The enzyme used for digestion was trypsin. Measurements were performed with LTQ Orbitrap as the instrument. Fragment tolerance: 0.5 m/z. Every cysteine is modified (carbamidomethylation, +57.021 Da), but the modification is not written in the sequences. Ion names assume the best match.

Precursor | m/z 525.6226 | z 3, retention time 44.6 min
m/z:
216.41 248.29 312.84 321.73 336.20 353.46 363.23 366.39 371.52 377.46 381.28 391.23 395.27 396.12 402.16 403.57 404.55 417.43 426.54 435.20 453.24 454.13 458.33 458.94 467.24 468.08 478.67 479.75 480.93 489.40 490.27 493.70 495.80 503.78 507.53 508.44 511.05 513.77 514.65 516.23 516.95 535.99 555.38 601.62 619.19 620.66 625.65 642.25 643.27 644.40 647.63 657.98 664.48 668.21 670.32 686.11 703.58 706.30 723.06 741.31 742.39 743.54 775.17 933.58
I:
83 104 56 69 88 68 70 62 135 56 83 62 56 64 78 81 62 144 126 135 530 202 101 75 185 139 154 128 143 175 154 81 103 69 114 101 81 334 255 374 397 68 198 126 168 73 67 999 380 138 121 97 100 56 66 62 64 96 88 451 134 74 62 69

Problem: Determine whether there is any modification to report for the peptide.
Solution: Yes, the peptide bears a heavy SILAC label on K2 and a heavy SILAC label on K13.

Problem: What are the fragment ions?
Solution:
395.27,y3+ +LEK(+6.02)
555.38,y4+ +C
642.25,y5+ +S
321.73,y5++
741.31,y6+ +V
435.20,y7++ +Q
478.67,y8++ +S
664.48,y11++ +ELE
248.29,b2+ +LK(+6.02)
619.19,b5+ +ELE
706.30,b6+ +S
933.58,b8+ +QV
467.24,b8++
511.05,b9++ +S
647.63,b11++ +CL
458.33,b8-H2O++
643.27,y5+ isotope
742.39,y6+ isotope

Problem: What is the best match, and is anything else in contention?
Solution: LK(+6.02)ELESQVSCLEK(+6.02)
Confidence: 99%
Lower-ranked matches: n/a

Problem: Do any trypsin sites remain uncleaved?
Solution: No site was missed.